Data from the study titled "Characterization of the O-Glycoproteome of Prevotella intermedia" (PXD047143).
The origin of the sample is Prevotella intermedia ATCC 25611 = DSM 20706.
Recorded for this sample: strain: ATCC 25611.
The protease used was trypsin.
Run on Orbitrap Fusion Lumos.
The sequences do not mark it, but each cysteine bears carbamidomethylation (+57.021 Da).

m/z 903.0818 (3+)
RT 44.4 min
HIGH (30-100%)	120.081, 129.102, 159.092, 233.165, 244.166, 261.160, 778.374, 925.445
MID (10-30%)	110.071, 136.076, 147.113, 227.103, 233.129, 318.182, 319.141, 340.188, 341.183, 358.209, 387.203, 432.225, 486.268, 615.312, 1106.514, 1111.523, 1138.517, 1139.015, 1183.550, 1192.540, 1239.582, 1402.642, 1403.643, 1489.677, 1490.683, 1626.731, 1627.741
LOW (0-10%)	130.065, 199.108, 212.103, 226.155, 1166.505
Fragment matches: -
Matches: none found